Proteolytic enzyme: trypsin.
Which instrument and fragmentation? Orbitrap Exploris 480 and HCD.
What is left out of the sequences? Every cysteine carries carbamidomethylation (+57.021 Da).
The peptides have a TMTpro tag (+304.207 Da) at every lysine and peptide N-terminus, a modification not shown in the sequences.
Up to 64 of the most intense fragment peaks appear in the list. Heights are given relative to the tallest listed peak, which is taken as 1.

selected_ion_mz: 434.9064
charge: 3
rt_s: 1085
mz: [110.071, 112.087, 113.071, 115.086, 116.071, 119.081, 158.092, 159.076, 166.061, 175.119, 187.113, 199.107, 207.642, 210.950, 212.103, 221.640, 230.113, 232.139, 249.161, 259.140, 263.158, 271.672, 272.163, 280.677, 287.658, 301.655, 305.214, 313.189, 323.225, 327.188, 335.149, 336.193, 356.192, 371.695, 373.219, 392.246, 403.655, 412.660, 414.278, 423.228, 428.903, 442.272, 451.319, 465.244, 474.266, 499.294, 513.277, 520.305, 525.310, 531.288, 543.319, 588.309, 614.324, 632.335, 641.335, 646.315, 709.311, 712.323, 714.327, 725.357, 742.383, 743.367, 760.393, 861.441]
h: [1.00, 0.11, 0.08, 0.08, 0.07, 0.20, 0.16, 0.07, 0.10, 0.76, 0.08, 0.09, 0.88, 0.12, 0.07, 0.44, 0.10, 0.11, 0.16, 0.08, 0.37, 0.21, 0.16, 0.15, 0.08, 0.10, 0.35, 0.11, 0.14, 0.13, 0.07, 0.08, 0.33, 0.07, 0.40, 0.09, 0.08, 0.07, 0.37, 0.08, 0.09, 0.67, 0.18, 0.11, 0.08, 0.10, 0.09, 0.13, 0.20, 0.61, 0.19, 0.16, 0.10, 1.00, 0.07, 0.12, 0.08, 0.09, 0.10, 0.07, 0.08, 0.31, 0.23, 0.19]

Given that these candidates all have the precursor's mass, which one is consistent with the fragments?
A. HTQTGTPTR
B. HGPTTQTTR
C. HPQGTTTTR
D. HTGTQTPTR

The answer is A.

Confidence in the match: confident
Assigned peaks: 175.119 = y1; 373.219 = y3; 187.113 = y3++; 474.266 = y4; 531.288 = y5; 632.335 = y6; 760.393 = y7; 861.441 = y8; 442.272 = b1; 221.640 = b1++; 543.319 = b2; 272.163 = b2++; 336.193 = b3++; 158.092 = y1-NH3; 259.140 = y2-NH3; 356.192 = y3-NH3; 513.277 = y5-H2O; 614.324 = y6-H2O; 742.383 = y7-H2O; 743.367 = y7-NH3; 371.695 = y7-H2O++; 525.310 = b2-H2O; 263.158 = b2-H2O++; 327.188 = b3-H2O++; 414.278 = a1; 428.903 = prec-H2O+++; 159.076 = int(TG); 199.107 = int(TP); 212.103 = int(TQ-H2O); 230.113 = int(TQ); 110.071 = Imm-H; 112.087 = Imm-R-NH3; 305.214 = intact tag